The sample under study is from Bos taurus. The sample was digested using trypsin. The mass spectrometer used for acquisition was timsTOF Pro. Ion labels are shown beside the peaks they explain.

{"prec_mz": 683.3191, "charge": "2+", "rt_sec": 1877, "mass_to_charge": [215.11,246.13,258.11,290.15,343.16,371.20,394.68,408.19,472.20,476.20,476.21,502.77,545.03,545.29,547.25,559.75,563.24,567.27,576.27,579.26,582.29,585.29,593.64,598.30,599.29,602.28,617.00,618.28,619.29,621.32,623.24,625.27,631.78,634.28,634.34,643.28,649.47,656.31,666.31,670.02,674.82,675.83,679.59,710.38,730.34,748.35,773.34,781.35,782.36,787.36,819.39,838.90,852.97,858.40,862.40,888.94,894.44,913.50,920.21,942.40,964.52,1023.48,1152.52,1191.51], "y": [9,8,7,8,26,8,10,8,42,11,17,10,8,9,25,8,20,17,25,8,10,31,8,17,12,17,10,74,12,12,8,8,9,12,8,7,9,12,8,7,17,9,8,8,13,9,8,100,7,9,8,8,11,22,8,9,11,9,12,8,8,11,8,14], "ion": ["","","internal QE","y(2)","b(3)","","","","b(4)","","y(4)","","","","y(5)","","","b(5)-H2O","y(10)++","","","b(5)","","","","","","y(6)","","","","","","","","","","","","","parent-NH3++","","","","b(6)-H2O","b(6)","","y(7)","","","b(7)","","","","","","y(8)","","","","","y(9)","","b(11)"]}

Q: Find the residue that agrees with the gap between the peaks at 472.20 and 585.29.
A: The gap amounts to 113.09; the matching residue is leucine or isoleucine (L/I) at residue mass 113.08.

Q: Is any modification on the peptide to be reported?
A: Yes, this peptide carries deamidation on N11.

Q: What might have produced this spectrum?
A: DVQELYAAGEN[+0.9840]R, firm, 98%

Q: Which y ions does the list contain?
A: y2, y4, y5, y6, y7, y8, y9 and y10.